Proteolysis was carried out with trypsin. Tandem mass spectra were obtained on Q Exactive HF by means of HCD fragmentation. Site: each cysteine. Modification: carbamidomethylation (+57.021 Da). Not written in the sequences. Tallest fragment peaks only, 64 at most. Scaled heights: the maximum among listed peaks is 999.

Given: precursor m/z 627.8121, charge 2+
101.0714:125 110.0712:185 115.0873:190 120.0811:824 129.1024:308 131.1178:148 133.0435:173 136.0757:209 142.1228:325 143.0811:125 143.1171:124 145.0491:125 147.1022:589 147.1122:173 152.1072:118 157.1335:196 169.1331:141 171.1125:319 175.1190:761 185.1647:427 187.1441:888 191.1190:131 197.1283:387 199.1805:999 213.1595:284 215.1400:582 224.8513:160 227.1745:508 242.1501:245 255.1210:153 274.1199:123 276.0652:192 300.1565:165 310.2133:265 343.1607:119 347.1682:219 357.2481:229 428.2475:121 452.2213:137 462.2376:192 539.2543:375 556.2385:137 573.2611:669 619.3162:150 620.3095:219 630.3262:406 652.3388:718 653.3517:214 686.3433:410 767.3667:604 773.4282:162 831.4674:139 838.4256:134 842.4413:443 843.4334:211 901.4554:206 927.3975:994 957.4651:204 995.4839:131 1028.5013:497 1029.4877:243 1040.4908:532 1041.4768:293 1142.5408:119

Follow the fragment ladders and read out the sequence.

The precursor is at m/z 627.8121, its charge is 2+, and its neutral mass is 1253.610 Da.

y-ion ladder, read starting at the C-terminus, from H2O plus a proton (19.018):
y1 175.1190: +156.1012 = R
y3 452.2213: +277.1023 = possibly N + Y (order not shown)
y4 539.2543: +87.0330 = S
y5 652.3388: +113.0845 = L/I
y6 767.3667: +115.0279 = D
y7 927.3975: +160.0308 = C(+57.02)
y8 1040.4908: +113.0933 = L/I
Taking the last y ion from MH+ leaves 214.13 = possibly L/I + T (order not shown)

Combined: [gap 214.13]LCDLS[gap 277.1023]R. These steps give only the mass of each gap. Any L could be I.

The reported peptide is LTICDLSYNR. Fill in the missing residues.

214.13 Da is LT, whose residues add up to 214.132.
277.1023 Da is YN, whose residues add up to 277.106.
Calculated mass 1253.607 Da; observed 1253.610 Da.

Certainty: almost certain, 99%
Peak labels:
133.0435,imm(C(cam))
136.0757,imm(Y)
175.1190,y1
187.1441,a2
197.1283,b2-H2O
215.1400,b2
310.2133,b3-H2O
452.2213,y3
539.2543,y4
652.3388,y5
767.3667,y6
927.3975,y7
1040.4908,y8